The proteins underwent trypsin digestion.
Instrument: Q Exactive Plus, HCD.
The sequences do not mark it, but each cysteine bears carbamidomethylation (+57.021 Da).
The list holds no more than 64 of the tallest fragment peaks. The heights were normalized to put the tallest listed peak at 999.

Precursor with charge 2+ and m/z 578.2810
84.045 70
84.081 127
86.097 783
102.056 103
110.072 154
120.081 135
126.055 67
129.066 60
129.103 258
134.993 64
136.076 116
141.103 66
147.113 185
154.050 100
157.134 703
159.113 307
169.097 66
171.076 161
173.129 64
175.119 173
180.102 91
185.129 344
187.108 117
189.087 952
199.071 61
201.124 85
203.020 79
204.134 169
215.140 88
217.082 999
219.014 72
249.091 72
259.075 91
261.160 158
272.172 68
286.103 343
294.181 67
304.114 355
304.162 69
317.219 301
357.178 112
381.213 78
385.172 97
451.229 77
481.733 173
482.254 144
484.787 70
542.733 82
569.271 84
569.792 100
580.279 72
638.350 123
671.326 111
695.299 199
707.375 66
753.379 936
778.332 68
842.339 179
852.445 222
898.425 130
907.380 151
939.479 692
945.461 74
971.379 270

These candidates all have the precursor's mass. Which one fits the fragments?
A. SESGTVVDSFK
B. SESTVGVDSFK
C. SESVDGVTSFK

C
Compare the matched b and y ions: 7 for A, 7 for B and 9 for C.

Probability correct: 0.99
Marked peaks: 147.113 y1, 294.181 y2, 381.213 y3, 638.350 y6, 753.379 y7, 852.445 y8, 939.479 y9, 217.082 b2, 304.114 b3, 129.103 y1-H2O, 199.071 b2-H2O, 286.103 b3-H2O, 385.172 b4-H2O, 189.087 a2, 569.271 prec-H2O++, 159.113 internal SV-CO, 169.097 internal SV-H2O, 173.129 internal VT-CO, 187.108 internal SV, 201.124 internal VT, 84.045 imm. E-H2O, 84.081 imm. K-NH3, 102.056 imm. E, 120.081 imm. F